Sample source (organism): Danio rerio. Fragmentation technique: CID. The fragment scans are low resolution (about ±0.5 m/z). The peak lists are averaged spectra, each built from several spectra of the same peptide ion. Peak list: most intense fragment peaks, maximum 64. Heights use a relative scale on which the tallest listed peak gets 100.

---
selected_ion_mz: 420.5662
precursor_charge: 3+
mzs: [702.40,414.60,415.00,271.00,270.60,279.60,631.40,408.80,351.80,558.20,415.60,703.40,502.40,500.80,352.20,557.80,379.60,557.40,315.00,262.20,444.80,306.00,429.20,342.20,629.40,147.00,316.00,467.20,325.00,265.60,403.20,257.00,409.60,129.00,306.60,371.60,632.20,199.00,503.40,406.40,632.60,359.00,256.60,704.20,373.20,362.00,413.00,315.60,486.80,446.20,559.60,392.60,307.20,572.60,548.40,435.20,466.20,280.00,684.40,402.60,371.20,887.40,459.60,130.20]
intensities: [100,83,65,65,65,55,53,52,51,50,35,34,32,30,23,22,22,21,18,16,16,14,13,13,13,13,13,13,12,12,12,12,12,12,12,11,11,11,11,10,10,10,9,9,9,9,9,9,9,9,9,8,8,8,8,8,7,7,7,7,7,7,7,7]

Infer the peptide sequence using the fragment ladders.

The neutral mass calculated from the precursor m/z 420.5662 and charge 3+ is 1258.677 Da.

y-ion ladder, read starting at the C-terminus, from H2O plus a proton (19.018):
y1 147.00: +127.98 = K/Q
y3 373.20: +226.20 = possibly E + P, or L/I + L/I
y4 502.40: +129.20 = E
y5 631.40: +129.00 = E
y6 702.40: +71.00 = A
How far from the last y ion to MH+? 557.28 = an unread stretch

b ions read from the N-terminal end; the starting point is a proton (1.007):
b ion 342.20: +341.19 = an unread stretch
b ion 429.20: +87.00 = S
b ion 558.20: +129.00 = E
b ion 629.40: +71.20 = A
b ion 887.40: +258.00 = maybe E + E
Delta mass, final b ion to full peptide (MH+ minus water): 354.27 = an unread stretch

What the steps support is [gap 341.19]SEAEE[gap 226.20](K/Q); they leave the rest open.

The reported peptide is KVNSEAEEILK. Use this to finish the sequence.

The gap of 341.19 is KVN, calculated 341.206.
The gap of 226.20 is IL, calculated 226.168.
Peptide mass: 1258.677 Da (calculated).

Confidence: 99%
Annotation: 147.00 y1 +K, 373.20 y3 +IL, 502.40 y4 +E, 631.40 y5 +E, 702.40 y6 +A, 351.80 y6²⁺, 459.60 y8²⁺ +SE, 342.20 b3 +KVN, 429.20 b4 +S, 558.20 b5 +E, 279.60 b5²⁺, 629.40 b6 +A, 379.60 b7²⁺ +E, 887.40 b8 +E, 500.80 b9²⁺ +I, 129.00 y1-H2O, 684.40 y6-H2O, 270.60 b5-H2O²⁺, 435.20 b8-H2O²⁺, 548.40 b10-H2O²⁺, 557.40 b10²⁺ or y10-H2O²⁺, 414.60 prec-H2O³⁺, 503.40 y4+i, 703.40 y6+i